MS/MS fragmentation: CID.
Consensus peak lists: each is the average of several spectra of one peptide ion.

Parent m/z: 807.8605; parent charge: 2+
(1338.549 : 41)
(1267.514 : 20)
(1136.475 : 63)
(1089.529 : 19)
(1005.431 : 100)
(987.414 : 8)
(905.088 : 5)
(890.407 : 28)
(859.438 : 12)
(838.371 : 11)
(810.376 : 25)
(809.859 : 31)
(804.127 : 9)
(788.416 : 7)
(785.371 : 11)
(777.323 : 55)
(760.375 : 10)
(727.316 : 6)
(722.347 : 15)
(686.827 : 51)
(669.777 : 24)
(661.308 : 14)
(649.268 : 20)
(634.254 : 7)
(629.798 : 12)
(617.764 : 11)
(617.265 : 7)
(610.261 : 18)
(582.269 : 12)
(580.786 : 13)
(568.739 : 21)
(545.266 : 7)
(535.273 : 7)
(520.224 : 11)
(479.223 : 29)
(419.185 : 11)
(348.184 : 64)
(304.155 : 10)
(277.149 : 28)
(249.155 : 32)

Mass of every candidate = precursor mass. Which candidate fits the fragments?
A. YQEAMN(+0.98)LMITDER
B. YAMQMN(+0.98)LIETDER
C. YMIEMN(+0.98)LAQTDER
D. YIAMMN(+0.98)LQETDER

The peptide is YIAMMN(+0.98)LQETDER (D).

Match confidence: high
Explained peaks: 249.155 = a2, 277.149 = b2, 304.155 = y2, 348.184 = b3, 419.185 = y3, 479.223 = b4, 520.224 = y4, 568.739 = y9²⁺, 582.269 = a5, 610.261 = b5, 634.254 = y10²⁺, 649.268 = y5, 669.777 = y11²⁺, 777.323 = y6, 810.376 = a7, 838.371 = b7, 890.407 = y7, 987.414 = y8-H2O, 1005.431 = y8, 1136.475 = y9, 1267.514 = y10, 1338.549 = y11